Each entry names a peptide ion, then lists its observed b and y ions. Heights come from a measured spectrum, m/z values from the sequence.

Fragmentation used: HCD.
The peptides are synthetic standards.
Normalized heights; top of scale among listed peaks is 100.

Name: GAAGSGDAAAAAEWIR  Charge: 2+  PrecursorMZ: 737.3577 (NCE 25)
129.066 → 6 b2
175.119 → 13 y1
200.103 → 9 b3
257.124 → 10 b4
288.203 → 10 y2
344.156 → 16 b5
401.178 → 5 b6
474.282 → 23 y3
516.205 → 13 b7
587.242 → 15 b8
603.325 → 25 y4
609.299 → 3 y12++
637.810 → 19 y13++
658.279 → 19 b9
673.328 → 38 y14++
674.362 → 49 y5
708.847 → 1 y15++
729.316 → 15 b10
745.399 → 73 y6
800.353 → 13 b11
816.436 → 100 y7
871.390 → 6 b12
887.473 → 85 y8
958.510 → 49 y9
1000.433 → 5 b13
1073.537 → 30 y10
1130.559 → 66 y11
1186.512 → 3 b14
1217.591 → 26 y12
1274.612 → 21 y13
1299.596 → 3 b15
1345.650 → 3 y14

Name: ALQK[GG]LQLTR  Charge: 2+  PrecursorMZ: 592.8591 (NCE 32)
175.119 → 21 y1
185.128 → 24 b2
276.167 → 30 y2
313.187 → 11 b3
389.251 → 42 y3
436.769 → 6 y6++
500.799 → 18 y7++
517.309 → 68 y4
555.325 → 9 b4
557.341 → 13 y8++
630.393 → 100 y5
668.409 → 7 b5
796.468 → 3 b6
872.531 → 85 y6
909.552 → 2 b7
1000.590 → 63 y7
1010.599 → 2 b8
1113.674 → 1 y8

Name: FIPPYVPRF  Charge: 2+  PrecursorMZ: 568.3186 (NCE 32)
166.086 → 3 y1
261.160 → 4 b2
389.716 → 35 y6++
419.240 → 5 y3
438.242 → 100 y7++
518.309 → 5 y4
681.372 → 11 y5
778.425 → 31 y6
875.477 → 26 y7